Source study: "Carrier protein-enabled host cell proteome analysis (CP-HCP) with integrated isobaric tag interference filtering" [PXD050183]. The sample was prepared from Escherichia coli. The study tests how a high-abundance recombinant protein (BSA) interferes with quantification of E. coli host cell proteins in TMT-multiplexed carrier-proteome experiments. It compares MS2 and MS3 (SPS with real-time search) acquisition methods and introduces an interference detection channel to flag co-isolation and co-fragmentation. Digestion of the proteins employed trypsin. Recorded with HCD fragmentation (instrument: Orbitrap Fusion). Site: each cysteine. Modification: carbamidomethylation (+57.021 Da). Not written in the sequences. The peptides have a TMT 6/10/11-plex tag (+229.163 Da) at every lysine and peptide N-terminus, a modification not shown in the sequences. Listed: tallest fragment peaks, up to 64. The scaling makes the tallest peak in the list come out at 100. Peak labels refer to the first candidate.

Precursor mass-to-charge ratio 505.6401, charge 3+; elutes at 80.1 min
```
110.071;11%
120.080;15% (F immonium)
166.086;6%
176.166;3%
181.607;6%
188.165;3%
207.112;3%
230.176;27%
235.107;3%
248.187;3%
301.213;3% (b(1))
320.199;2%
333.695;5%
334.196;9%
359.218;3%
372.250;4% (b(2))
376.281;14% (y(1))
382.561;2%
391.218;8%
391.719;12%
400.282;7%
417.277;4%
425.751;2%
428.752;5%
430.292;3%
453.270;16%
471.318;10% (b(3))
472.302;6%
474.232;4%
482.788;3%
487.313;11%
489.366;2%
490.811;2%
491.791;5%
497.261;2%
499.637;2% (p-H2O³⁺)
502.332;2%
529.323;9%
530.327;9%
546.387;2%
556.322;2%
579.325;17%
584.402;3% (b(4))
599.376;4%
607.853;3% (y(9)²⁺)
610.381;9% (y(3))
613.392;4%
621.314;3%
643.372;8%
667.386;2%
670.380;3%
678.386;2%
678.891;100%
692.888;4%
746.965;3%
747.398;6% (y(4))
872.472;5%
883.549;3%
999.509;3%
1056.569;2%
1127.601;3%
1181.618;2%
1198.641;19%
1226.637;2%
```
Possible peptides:
1. AAVLLADSFK, carrying a sodium ion in place of a proton (+21.982 Da) at an undetermined site [tentative]